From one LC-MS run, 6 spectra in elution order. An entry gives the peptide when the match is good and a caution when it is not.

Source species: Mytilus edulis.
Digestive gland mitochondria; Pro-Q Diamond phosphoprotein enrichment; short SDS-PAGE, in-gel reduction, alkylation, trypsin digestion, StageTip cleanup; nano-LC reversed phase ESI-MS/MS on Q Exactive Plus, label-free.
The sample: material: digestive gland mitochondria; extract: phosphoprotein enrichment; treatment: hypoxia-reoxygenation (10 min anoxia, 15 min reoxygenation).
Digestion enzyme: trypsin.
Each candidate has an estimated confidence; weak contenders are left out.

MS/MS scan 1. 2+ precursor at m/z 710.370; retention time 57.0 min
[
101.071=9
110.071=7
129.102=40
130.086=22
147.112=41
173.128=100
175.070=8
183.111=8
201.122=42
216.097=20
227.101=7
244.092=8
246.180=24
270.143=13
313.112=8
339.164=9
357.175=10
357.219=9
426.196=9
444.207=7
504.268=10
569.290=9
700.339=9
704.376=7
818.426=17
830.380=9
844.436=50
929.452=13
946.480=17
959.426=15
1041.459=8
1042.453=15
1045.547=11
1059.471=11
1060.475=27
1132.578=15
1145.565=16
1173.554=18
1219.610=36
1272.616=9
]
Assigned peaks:
| m/z | ion |
|---|---|
| 147.112 | y1 |
| 1045.547 | y9 |
| 1132.578 | y10 |
| 1219.610 | y11 |
| 201.122 | b2 |
| 129.102 | y1-H2O |
| 130.086 | y1-NH3 |
| 183.111 | b2-H2O |
| 270.143 | b3-H2O |
| 357.175 | b4-H2O |
| 444.207 | b5-H2O |
| 173.128 | a2 |
| 175.070 | SS internal |
Suggested sequence: ISSSSLPETQ[+0.9840]IEK
ID confidence: 0.40
Alternative assignments: ISSSSLPETQIEK selected as M+1 (prob. 0.20)
Neutral mass: 1418.725 Da

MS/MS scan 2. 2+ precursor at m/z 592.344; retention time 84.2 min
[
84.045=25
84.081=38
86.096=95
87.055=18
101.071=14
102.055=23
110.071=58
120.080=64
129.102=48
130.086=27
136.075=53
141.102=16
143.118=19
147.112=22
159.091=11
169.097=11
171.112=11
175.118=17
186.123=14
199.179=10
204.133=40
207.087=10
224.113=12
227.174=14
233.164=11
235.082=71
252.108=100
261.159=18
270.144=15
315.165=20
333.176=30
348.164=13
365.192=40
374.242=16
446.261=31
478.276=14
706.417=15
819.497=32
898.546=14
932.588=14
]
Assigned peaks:
| m/z | ion |
|---|---|
| 147.112 | y1 |
| 333.176 | y2 |
| 446.261 | y3 |
| 706.417 | y5 |
| 819.497 | y6 |
| 932.588 | y7 |
| 252.108 | b2 |
| 365.192 | b3 |
| 478.276 | b4 |
| 129.102 | y1-H2O |
| 130.086 | y1-NH3 |
| 315.165 | y2-H2O |
| 235.082 | b2-NH3 |
| 348.164 | b3-NH3 |
| 87.055 | a1 |
| 224.113 | a2 |
| 199.179 | IL-CO internal |
| 227.174 | IL internal |
| 233.164 | LF-CO internal |
| 261.159 | LF internal |
| 374.242 | LLF internal |
| 84.081 | immonium K-NH3 |
| 86.096 | immonium L/I |
| 110.071 | immonium H |
| 120.080 | immonium F |
Suggested sequence: NHILLFLE[+57.0215]K
ID confidence: 0.65
Alternative assignments: NHILLFLEK[+57.0215] (prob. 0.05)
Neutral mass: 1182.673 Da

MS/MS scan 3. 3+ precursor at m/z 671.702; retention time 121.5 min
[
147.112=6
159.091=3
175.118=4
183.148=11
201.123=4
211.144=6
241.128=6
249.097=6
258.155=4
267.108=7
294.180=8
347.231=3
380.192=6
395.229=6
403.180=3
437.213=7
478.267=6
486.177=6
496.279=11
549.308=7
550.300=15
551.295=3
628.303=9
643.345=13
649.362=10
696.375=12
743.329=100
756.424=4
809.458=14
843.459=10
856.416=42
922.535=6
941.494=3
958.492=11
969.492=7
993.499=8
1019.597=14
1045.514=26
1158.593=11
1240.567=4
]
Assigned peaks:
| m/z | ion |
|---|---|
| 147.112 | y1 |
| 347.231 | y3 |
| 478.267 | y4 |
| 549.308 | y5 |
| 696.375 | y6 |
| 809.458 | y7 |
| 922.535 | y8 |
| 1019.597 | y9 |
| 267.108 | b2 |
| 380.192 | b3 |
| 437.213 | b4 |
| 550.300 | b5 |
| 649.362 | b6 |
| 993.499 | b9 |
| 249.097 | b2-H2O |
Suggested sequence: EHIGIVSQEPILFAMSIK selected as M+1
ID confidence: 0.99
Theoretical neutral mass: 2011.0812 Da
Neutral mass: 2012.084 Da (M+1 peak)
Order not fixed by the main ion series: E1-H2, S7-E9, S16-I17

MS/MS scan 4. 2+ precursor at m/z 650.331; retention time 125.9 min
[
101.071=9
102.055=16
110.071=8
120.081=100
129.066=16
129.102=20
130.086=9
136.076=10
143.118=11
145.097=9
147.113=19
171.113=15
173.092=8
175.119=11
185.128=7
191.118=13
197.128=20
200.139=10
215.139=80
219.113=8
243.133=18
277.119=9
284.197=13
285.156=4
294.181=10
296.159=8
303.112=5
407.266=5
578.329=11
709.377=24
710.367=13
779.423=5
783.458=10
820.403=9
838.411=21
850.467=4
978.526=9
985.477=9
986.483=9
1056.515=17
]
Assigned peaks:
| m/z | ion |
|---|---|
| 147.113 | y1 |
| 294.181 | y2 |
| 407.266 | y3 |
| 578.329 | y5 |
| 709.377 | y6 |
| 838.411 | y7 |
| 985.477 | y8 |
| 1056.515 | y9 |
| 243.133 | b2 |
| 129.102 | y1-H2O |
| 130.086 | y1-NH3 |
| 820.403 | y7-H2O |
| 296.159 | b3-H2O |
| 102.055 | a1 |
| 215.139 | a2 |
| 185.128 | IA internal |
| 191.118 | AF-CO internal |
| 219.113 | AF internal |
| 277.119 | FE internal |
| 285.156 | GNL internal |
| 303.112 | MGN internal |
| 120.081 | immonium F |
| 986.483 | y8 13C |
Suggested sequence: EIAFEMGNLFK selected as M+1
ID confidence: 0.99
Theoretical neutral mass: 1297.6377 Da
Neutral mass: 1298.647 Da (M+1 peak)
Order not fixed by the main ion series: E1-I2, G7-N8

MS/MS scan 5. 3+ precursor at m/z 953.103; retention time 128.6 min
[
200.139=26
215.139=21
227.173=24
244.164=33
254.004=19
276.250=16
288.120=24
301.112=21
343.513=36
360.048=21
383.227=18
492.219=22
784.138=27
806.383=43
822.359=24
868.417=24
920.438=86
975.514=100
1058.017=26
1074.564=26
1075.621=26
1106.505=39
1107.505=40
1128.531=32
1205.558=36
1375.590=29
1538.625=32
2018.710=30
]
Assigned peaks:
| m/z | ion |
|---|---|
| 244.164 | y2 |
| 806.383 | y8 |
| 920.438 | y9 |
| 1106.505 | y10 |
| 1205.558 | y11 |
| 301.112 | b3 |
| 1538.625 | b14 |
| 1107.505 | y10 13C |
Suggested sequence: NGEEFMSAHIDGSYIVWNASDSTTPK selected as M+1
ID confidence: 0.90
Theoretical neutral mass: 2855.2708 Da
Neutral mass: 2856.287 Da (M+1 peak)
Order not fixed by the main ion series: N1-E3, E4-Y14, A19-T24, P25-K26

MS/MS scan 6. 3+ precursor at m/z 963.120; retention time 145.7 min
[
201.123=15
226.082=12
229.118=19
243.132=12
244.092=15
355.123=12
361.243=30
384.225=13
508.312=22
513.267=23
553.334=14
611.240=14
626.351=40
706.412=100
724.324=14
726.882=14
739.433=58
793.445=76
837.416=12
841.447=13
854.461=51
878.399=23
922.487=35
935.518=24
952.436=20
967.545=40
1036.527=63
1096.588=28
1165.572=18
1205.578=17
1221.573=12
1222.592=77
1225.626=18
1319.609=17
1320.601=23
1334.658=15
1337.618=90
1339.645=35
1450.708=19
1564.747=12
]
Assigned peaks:
| m/z | ion |
|---|---|
| 361.243 | y3 |
| 508.312 | y4 |
| 706.412 | y6 |
| 793.445 | y7 |
| 922.487 | y8 |
| 1036.527 | y9 |
| 1165.572 | y10 |
| 1222.592 | y11 |
| 1337.618 | y12 |
| 1450.708 | y13 |
| 1564.747 | y14 |
| 611.240 | b5 |
| 724.324 | b6 |
| 837.416 | b7 |
| 952.436 | b8 |
| 1319.609 | y12-H2O |
| 1320.601 | y12-NH3 |
| 384.225 | b4-H3PO4 |
| 513.267 | b5-H3PO4 |
| 626.351 | b6-H3PO4 |
| 739.433 | b7-H3PO4 |
| 854.461 | b8-H3PO4 |
| 967.545 | b9-H3PO4 |
| 1096.588 | b10-H3PO4 |
| 1225.626 | b11-H3PO4 |
| 726.882 | b13-H3PO4 2+ |
| 201.123 | LD-CO internal |
| 226.082 | EN-H2O internal |
| 229.118 | LD internal |
| 243.132 | EL internal |
| 244.092 | EN internal |
Suggested sequence: SVS[+79.9663]KELLDLEENLDGENESPTFTLK
ID confidence: 0.75
Alternative assignments: S[+79.9663]VSKELLDLEENLDGENESPTFTLK (prob. 0.20)
Neutral mass: 2886.338 Da